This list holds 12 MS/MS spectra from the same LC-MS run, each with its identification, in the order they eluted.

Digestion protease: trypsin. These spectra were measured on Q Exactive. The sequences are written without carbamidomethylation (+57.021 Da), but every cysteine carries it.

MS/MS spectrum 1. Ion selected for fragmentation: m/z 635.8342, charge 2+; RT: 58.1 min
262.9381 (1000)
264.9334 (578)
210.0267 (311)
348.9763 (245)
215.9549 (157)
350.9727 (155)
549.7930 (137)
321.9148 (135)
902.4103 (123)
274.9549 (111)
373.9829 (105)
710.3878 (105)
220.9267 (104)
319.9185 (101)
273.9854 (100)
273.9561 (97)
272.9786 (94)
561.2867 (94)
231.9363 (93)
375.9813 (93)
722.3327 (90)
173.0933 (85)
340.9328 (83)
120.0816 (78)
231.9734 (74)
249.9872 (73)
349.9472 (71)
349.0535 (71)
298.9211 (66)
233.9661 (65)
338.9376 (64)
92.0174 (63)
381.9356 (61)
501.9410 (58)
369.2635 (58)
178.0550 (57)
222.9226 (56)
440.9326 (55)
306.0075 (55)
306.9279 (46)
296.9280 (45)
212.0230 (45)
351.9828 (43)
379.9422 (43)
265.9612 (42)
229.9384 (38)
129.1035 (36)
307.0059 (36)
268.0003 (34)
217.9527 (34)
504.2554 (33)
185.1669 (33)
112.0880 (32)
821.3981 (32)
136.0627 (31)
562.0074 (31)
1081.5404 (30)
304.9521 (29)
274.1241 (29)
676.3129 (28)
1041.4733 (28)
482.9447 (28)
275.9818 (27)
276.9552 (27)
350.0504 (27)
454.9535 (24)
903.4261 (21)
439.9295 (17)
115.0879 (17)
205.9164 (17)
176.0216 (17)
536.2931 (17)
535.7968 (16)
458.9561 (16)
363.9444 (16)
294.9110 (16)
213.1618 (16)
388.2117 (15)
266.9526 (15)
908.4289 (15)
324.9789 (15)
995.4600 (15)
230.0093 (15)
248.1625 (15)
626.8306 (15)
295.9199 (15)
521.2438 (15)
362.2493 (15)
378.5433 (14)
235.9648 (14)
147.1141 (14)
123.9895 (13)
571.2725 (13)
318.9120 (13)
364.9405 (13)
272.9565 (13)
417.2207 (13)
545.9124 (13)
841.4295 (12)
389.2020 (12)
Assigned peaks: 173.0933: y2, 561.2867: y5, 676.3129: y6, 902.4103: y8, 213.1618: b2, 369.2635: b3, 710.3878: b6, 841.4295: b7, 549.7930: b9(2+), 521.2438: y9-NH3(2+), 185.1669: a2, 626.8306: precursor-H2O(2+), 112.0880: Imm-R-NH3
Possible peptides: {"IVRPEDMTRPG": "probable"}
Bonds covered: 6 of 10 | Residues whose order the peaks leave open: I1-V2, P4-E5, T8-R9, P10-G11

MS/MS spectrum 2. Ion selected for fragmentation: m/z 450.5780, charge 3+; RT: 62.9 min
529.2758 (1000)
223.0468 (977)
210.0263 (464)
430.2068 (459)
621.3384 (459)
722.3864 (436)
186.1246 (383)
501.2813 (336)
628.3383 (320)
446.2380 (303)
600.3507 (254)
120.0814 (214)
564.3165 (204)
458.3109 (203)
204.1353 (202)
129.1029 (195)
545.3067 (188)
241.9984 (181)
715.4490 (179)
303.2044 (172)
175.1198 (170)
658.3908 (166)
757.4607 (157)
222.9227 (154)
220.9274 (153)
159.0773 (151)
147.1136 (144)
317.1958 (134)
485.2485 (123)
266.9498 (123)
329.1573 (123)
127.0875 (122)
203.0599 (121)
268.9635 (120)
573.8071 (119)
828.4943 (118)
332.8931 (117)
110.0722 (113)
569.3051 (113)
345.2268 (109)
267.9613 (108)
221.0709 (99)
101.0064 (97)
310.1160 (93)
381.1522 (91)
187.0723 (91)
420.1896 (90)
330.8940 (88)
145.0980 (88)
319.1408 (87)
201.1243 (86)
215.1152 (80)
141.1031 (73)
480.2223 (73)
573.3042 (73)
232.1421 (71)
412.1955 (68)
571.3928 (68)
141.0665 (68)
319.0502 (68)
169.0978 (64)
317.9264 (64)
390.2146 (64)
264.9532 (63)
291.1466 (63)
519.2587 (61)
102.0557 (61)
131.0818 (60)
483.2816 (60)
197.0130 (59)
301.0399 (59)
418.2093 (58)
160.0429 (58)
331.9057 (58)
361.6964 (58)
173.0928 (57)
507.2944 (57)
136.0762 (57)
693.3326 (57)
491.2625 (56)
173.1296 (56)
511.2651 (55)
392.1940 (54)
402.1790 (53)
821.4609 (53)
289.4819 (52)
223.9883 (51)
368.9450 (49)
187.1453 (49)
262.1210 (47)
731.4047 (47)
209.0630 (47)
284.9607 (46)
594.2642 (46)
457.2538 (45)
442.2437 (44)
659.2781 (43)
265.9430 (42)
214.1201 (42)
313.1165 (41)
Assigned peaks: 147.1136: y1, 204.1353: y2, 303.2044: y3, 507.2944: y5, 564.3165: y6, 621.3384: y7, 722.3864: y8, 361.6964: y8(2+), 821.4609: y9, 329.1573: b3, 430.2068: b4, 529.2758: b5, 628.3383: b6, 573.8071: b12(2+), 129.1029: y1-H2O, 186.1246: y2-H2O, 412.1955: b4-H2O, 511.2651: b5-H2O, 501.2813: a5, 600.3507: a6, 262.1210: internal-GGF, 319.1408: internal-GGGF, 120.0814: Imm-F
Possible peptides: {"RGDTVVTGGGFVGK": "confident"}
Bonds covered: 10 of 13 | Residues whose order the peaks leave open: R1-D3, G10-F11

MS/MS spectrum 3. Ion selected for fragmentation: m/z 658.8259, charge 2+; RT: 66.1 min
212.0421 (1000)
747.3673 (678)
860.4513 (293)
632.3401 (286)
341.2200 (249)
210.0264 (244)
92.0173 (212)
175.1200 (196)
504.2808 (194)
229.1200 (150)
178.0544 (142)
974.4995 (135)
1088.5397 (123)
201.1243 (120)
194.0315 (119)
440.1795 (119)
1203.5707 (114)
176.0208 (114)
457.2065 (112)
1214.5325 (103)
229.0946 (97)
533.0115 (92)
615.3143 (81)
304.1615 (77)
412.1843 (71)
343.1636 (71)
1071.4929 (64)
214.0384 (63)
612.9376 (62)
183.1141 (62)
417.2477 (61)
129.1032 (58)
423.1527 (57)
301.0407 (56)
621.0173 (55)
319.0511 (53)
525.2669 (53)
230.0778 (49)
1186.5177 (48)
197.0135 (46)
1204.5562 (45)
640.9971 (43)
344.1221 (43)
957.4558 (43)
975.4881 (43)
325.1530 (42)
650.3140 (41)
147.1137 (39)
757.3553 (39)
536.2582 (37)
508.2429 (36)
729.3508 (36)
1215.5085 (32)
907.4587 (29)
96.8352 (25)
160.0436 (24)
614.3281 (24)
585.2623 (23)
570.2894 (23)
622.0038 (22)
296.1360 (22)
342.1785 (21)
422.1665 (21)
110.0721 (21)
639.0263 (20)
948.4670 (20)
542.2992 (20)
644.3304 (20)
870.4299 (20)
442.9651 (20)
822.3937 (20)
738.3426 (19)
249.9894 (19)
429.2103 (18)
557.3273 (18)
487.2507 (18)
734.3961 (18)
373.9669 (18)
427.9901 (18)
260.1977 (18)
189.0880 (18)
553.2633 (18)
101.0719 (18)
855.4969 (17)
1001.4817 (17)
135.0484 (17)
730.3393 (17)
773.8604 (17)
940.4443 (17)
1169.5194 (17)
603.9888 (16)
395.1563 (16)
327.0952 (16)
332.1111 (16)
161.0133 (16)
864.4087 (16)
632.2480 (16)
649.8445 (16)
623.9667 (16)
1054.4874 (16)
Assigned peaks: 175.1200: y1, 304.1615: y2, 417.2477: y3, 504.2808: y4, 632.3401: y5, 747.3673: y6, 860.4513: y7, 974.4995: y8, 1088.5397: y9, 1203.5707: y10, 229.1200: b2, 343.1636: b3, 457.2065: b4, 570.2894: b5, 487.2507: y4-NH3, 614.3281: y5-H2O, 615.3143: y5-NH3, 729.3508: y6-H2O, 730.3393: y6-NH3, 536.2582: y9-NH3(2+), 325.1530: b3-H2O, 440.1795: b4-NH3, 553.2633: b5-NH3, 201.1243: a2, 429.2103: a4, 542.2992: a5, 650.3140: precursor-NH3(2+), 229.0946: internal-NN, 230.0778: internal-DN, 342.1785: internal-NNL, 344.1221: internal-DNN, 101.0719: Imm-Q
Possible peptides: {"LDNNLDQSLER": "confident"}
Bonds covered: 10 of 10 | Residues whose order the peaks leave open: none

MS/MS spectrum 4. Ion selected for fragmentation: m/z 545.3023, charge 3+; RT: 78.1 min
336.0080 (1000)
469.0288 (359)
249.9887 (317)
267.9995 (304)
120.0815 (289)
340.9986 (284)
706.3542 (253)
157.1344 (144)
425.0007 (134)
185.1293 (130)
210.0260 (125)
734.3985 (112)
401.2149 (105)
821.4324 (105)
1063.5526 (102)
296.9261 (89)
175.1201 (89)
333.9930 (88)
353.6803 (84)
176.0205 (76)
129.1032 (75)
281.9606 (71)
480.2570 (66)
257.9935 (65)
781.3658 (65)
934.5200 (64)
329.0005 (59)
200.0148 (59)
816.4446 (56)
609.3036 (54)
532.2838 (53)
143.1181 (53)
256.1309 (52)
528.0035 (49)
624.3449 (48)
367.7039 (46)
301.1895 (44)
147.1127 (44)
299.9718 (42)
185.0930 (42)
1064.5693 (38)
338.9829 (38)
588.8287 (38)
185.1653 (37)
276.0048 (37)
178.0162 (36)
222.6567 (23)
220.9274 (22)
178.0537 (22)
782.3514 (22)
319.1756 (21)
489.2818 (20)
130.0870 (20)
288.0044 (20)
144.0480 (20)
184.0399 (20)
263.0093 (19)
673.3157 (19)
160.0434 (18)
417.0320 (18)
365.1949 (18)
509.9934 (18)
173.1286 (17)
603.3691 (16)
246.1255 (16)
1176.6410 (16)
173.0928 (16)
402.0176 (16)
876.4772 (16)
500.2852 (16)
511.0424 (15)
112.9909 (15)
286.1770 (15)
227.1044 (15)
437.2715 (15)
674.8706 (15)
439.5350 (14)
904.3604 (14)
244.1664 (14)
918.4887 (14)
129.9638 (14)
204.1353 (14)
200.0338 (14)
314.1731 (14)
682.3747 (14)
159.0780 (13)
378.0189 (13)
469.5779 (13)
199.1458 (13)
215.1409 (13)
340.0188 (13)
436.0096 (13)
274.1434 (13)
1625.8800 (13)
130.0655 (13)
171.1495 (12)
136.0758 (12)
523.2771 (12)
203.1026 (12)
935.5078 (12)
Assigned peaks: 147.1127: y1, 244.1664: y2, 314.1731: y6(2+), 1063.5526: y10, 532.2838: y10(2+), 1176.6410: y11, 588.8287: y11(2+), 129.1032: y1-H2O, 130.0870: y1-NH3, 523.2771: y10-H2O(2+), 143.1181: a2
Possible peptides: {"VASSLLGHELTANPPK": "probable"}
Bonds covered: 5 of 15 | Residues whose order the peaks leave open: V1-L5, G7-L10, T11-P14

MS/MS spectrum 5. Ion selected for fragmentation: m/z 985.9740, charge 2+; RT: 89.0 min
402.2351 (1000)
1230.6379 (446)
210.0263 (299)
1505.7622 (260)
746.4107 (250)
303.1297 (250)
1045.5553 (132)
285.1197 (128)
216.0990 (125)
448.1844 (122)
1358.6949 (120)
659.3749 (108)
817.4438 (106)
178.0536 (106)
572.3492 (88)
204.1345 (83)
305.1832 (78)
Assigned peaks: 204.1345: y2, 305.1832: y3, 402.2351: y4, 659.3749: y7, 746.4107: y8, 817.4438: y9, 1045.5553: y11, 1230.6379: y13, 1358.6949: y14, 1505.7622: y15, 216.0990: b2, 303.1297: b3, 285.1197: b3-H2O, 448.1844: b4-H2O
Possible peptides: {"TNSYFQGQDLASSGLPTGK": "confident"}
Bonds covered: 12 of 18 | Residues whose order the peaks leave open: T1-N2, G7-Q8, D9-L10, S13-L15, G18-K19

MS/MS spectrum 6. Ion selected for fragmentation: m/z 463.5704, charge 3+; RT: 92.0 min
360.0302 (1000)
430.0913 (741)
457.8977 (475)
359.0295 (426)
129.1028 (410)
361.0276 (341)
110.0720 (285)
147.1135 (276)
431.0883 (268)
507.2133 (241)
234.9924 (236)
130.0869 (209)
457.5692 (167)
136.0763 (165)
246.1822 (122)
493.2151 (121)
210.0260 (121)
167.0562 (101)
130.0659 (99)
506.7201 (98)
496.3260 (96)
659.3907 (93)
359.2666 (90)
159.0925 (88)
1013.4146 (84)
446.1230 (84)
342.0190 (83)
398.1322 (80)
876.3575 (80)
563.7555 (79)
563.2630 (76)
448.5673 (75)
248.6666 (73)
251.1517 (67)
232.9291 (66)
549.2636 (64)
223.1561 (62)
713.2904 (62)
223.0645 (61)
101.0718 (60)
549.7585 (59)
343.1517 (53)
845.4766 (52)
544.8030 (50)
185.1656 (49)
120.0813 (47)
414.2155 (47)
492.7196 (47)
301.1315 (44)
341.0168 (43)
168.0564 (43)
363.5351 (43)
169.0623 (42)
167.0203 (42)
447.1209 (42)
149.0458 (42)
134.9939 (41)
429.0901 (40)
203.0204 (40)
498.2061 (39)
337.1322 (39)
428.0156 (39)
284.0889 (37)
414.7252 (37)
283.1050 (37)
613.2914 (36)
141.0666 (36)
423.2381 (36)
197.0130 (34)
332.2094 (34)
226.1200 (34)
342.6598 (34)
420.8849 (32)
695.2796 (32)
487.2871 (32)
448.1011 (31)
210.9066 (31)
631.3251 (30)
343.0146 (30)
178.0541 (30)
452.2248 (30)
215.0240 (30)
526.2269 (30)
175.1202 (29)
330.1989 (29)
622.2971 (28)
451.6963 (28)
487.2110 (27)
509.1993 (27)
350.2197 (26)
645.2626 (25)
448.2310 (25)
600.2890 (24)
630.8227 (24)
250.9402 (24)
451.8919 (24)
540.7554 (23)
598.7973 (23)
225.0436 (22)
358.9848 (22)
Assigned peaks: 147.1135: y1, 246.1822: y2, 359.2666: y3, 496.3260: y4, 248.6666: y4(2+), 659.3907: y5, 330.1989: y5(2+), 845.4766: y6, 423.2381: y6(2+), 487.2871: y7(2+), 544.8030: y8(2+), 363.5351: y8(3+), 630.8227: y10(2+), 420.8849: y10(3+), 129.1028: y1-H2O, 130.0869: y1-NH3, 414.7252: y6-NH3(2+), 169.0623: b2-NH3, 283.1050: b3-H2O, 284.0889: b3-NH3, 398.1322: b4-H2O, 526.2269: b5-H2O, 713.2904: b6-NH3, 876.3575: b7-NH3, 1013.4146: b8-NH3, 506.7201: b8-H2O(2+), 507.2133: b8-NH3(2+), 563.2630: b9-H2O(2+), 563.7555: b9-NH3(2+), 613.2914: b10-NH3(2+), 101.0718: a1, 457.5692: precursor-H2O(3+), 457.8977: precursor-NH3(3+), 350.2197: internal-HIV, 414.2155: internal-YHI, 487.2110: internal-WYH, 110.0720: Imm-H, 136.0763: Imm-Y, 159.0925: Imm-W, 631.3251: y10(2+)+i
Possible peptides: {"QGDDKWYHIVK": "confident"}
Bonds covered: 9 of 10 | Residues whose order the peaks leave open: G2-D3

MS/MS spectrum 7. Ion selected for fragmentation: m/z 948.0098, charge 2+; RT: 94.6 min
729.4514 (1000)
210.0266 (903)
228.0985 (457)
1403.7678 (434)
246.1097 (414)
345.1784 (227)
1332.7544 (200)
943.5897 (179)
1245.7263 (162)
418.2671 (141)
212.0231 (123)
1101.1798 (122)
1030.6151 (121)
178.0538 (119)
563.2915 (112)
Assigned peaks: 418.2671: y4, 729.4514: y7, 943.5897: y9, 1030.6151: y10, 1245.7263: y12, 1332.7544: y13, 1403.7678: y14, 246.1097: b3, 345.1784: b4, 563.2915: b6, 228.0985: b3-H2O
Possible peptides: {"SSAVFASNTSTIPITSLAK": "confident"}
Bonds covered: 9 of 18 | Residues whose order the peaks leave open: S1-A3, N8-T9, T11-I12, P13-T15, S16-K19

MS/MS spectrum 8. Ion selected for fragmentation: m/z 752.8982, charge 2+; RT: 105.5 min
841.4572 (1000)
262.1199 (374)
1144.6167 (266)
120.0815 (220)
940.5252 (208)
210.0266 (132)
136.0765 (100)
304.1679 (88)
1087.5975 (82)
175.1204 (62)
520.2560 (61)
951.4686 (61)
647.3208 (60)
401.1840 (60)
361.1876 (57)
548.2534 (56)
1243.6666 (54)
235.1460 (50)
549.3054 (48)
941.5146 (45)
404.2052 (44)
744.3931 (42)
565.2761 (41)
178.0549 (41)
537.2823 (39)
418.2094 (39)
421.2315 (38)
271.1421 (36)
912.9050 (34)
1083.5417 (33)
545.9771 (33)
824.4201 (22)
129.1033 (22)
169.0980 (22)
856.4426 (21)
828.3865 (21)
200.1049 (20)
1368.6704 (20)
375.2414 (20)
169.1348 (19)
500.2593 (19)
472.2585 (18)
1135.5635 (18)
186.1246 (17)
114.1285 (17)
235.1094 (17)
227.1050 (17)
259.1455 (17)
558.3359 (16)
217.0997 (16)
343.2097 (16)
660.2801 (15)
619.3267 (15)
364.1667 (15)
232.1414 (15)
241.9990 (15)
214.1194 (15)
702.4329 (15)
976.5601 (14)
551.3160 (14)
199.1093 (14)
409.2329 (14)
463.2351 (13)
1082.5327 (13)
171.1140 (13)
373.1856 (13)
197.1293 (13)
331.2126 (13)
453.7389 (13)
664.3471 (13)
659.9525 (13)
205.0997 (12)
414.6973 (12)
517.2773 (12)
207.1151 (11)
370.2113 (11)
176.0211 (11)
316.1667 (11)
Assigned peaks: 175.1204: y1, 232.1414: y2, 331.2126: y3, 558.3359: y5, 744.3931: y7, 841.4572: y8, 421.2315: y8(2+), 940.5252: y9, 1087.5975: y10, 1144.6167: y11, 262.1199: b2, 361.1876: b3, 418.2094: b4, 565.2761: b5, 664.3471: b6, 824.4201: y8-NH3, 401.1840: b4-NH3, 548.2534: b5-NH3, 647.3208: b6-NH3, 537.2823: a5, 169.1348: internal-VP-CO, 186.1246: internal-NV-CO, 197.1293: internal-VP, 205.0997: internal-GF, 214.1194: internal-NV, 271.1421: internal-NVG, 304.1679: internal-VGF, 120.0815: Imm-F
Possible peptides: {"FNVGFVPGENLVGR": "confident"}
Bonds covered: 10 of 13 | Residues whose order the peaks leave open: F1-N2, G8-E9, N10-L11

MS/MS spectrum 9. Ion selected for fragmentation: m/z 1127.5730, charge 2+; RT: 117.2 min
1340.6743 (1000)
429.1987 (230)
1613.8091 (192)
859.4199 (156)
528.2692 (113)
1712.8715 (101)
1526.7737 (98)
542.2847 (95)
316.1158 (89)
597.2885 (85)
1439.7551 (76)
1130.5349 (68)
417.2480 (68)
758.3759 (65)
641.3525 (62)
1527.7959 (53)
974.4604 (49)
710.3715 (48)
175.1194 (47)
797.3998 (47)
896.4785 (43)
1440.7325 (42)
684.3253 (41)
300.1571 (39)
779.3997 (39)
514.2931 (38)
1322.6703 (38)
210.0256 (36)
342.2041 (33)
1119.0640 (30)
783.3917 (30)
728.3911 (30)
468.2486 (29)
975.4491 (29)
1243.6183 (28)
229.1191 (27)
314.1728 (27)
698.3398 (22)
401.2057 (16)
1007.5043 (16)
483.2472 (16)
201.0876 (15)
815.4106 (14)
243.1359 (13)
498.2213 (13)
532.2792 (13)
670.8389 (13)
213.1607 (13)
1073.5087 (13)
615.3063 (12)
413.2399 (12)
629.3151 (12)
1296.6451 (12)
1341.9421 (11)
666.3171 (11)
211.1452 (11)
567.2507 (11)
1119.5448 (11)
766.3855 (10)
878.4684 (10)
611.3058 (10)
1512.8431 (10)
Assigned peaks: 175.1194: y1, 417.2480: y3, 532.2792: y4, 758.3759: y6, 859.4199: y7, 1073.5087: y9, 1130.5349: y10, 1243.6183: y11, 1340.6743: y12, 670.8389: y12(2+), 1439.7551: y13, 1526.7737: y14, 1613.8091: y15, 1712.8715: y16, 229.1191: b2, 300.1571: b3, 429.1987: b4, 542.2847: b5, 641.3525: b6, 728.3911: b7, 815.4106: b8, 1322.6703: y12-H2O, 710.3715: b7-H2O, 797.3998: b8-H2O, 896.4785: b9-H2O, 401.2057: a4, 514.2931: a5, 1119.0640: precursor-NH3(2+), 201.0876: internal-AE, 211.1452: internal-PL, 213.1607: internal-IV, 243.1359: internal-EI, 314.1728: internal-AEI, 316.1158: internal-DAE, 342.2041: internal-EIV, 413.2399: internal-AEIV
Possible peptides: {"IDAEIVSSVPLGVDTPEDLER": "confident"}
Bonds covered: 16 of 20 | Residues whose order the peaks leave open: I1-D2, V13-D14, P16-E17, L19-E20

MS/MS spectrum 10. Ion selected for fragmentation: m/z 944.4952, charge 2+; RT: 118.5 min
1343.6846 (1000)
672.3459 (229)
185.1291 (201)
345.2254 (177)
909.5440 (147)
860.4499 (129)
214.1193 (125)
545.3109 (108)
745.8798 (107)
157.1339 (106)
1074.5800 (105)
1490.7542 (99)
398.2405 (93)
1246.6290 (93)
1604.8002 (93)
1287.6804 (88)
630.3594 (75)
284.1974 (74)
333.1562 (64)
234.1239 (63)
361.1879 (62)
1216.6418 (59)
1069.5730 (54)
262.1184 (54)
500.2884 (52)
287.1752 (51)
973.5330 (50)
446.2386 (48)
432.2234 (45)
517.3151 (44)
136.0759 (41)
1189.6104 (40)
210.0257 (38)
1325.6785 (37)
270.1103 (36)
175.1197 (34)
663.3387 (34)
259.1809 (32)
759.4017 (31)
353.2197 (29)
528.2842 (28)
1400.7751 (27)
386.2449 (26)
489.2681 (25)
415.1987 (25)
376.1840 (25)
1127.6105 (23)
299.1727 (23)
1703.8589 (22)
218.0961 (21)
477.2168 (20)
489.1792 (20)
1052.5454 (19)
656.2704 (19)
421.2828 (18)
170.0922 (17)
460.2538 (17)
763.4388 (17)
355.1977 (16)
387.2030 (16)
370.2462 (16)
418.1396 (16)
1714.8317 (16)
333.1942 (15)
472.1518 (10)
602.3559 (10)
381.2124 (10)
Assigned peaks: 175.1197: y1, 345.2254: y3, 460.2538: y4, 630.3594: y6, 759.4017: y7, 860.4499: y8, 973.5330: y9, 1074.5800: y10, 1189.6104: y11, 1246.6290: y12, 1343.6846: y13, 672.3459: y13(2+), 1490.7542: y14, 745.8798: y14(2+), 1604.8002: y15, 1703.8589: y16, 185.1291: b2, 284.1974: b3, 398.2405: b4, 545.3109: b5, 1325.6785: y13-H2O, 663.3387: y13-H2O(2+), 381.2124: b4-NH3, 528.2842: b5-NH3, 157.1339: a2, 370.2462: a4, 517.3151: a5, 214.1193: internal-VN, 234.1239: internal-NF-CO, 262.1184: internal-NF, 270.1103: internal-PGD, 361.1879: internal-VNF
Possible peptides: {"AIVNFPGDTITEGLDGLR": "confident"}
Bonds covered: 14 of 17 | Residues whose order the peaks leave open: A1-I2, G13-L14, G16-L17
Likely interfering peptide: NMGDALAFCPPLIINDK (2+), giving 376.1840: y3, 418.1396: b4, 489.1792: b5, 489.2681: y4, 602.3559: y5, 909.5440: y8, 1069.5730: y9, 1216.6418: y10, 1287.6804: y11

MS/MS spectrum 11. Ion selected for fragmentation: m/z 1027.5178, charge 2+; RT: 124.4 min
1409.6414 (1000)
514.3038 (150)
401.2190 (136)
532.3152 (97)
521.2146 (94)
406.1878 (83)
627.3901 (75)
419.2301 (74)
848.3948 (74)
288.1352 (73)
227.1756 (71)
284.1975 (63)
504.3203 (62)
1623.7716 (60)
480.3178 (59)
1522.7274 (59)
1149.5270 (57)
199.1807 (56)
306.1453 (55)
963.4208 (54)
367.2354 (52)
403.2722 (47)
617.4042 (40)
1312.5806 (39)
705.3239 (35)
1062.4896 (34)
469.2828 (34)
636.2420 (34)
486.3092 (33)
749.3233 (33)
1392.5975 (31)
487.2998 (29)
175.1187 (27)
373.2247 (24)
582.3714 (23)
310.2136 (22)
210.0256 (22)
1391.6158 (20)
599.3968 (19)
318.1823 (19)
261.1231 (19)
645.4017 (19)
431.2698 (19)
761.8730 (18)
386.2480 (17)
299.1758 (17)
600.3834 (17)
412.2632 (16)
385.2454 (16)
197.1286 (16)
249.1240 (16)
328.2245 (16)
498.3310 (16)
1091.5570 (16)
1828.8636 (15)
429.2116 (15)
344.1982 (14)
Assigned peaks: 175.1187: y1, 406.1878: y3, 521.2146: y4, 636.2420: y5, 749.3233: y6, 848.3948: y7, 963.4208: y8, 1062.4896: y9, 1149.5270: y10, 1312.5806: y11, 1409.6414: y12, 705.3239: y12(2+), 1522.7274: y13, 761.8730: y13(2+), 1623.7716: y14, 227.1756: b2, 284.1975: b3, 431.2698: b4, 532.3152: b5, 645.4017: b6, 514.3038: b5-H2O, 627.3901: b6-H2O, 199.1807: a2, 403.2722: a4, 504.3203: a5, 617.4042: a6, 249.1240: internal-FT, 261.1231: internal-PY, 288.1352: internal-GFT-H2O, 306.1453: internal-GFT, 318.1823: internal-LGF, 419.2301: internal-LGFT
Possible peptides: {"LLGFTIPYSVDVIDDACR": "confident"}
Bonds covered: 15 of 17 | Residues whose order the peaks leave open: A16-C17

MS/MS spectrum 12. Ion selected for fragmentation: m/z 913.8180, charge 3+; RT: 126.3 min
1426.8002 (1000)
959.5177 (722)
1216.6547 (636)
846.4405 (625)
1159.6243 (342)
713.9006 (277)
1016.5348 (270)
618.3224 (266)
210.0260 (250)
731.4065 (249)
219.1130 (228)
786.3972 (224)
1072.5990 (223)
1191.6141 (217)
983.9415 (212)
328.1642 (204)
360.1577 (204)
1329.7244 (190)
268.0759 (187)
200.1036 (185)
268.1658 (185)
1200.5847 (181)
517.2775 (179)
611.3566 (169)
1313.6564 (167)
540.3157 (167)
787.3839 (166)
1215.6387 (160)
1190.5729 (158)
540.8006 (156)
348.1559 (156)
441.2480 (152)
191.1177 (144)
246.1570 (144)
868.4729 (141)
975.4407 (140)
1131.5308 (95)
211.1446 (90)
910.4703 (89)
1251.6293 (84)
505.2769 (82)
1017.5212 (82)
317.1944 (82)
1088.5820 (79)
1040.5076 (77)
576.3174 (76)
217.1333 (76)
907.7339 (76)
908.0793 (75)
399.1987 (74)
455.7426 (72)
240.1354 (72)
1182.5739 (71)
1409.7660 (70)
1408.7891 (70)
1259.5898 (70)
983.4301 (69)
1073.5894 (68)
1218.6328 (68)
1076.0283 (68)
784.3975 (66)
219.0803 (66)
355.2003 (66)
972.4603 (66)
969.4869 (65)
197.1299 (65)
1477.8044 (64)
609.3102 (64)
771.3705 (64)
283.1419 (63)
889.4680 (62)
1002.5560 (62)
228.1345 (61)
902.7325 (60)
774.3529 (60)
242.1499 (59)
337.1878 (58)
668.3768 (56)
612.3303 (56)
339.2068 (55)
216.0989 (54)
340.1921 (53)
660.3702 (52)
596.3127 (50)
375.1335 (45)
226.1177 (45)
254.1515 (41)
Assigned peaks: 246.1570: y2, 317.1944: y3, 517.2775: y5, 618.3224: y6, 731.4065: y7, 846.4405: y8, 959.5177: y9, 1072.5990: y10, 1159.6243: y11, 1216.6547: y12, 1329.7244: y13, 1426.8002: y14, 713.9006: y14(2+), 200.1036: b3, 328.1642: b4, 441.2480: b5, 540.3157: b6, 611.3566: b7, 668.3768: b8, 969.4869: b11, 1200.5847: b13, 1313.6564: b14, 1408.7891: y14-H2O, 1409.7660: y14-NH3, 1182.5739: b13-H2O, 211.1446: internal-LP, 228.1345: internal-VAG, 242.1499: internal-QI, 268.1658: internal-PLG, 355.2003: internal-PLGS
Possible peptides: {"GAAQIVAGEATACLPLGSLIDLTAEAAR": "confident"}
Bonds covered: 20 of 27 | Residues whose order the peaks leave open: G1-A3, E9-T11, A12-C13, A24-E25, A27-R28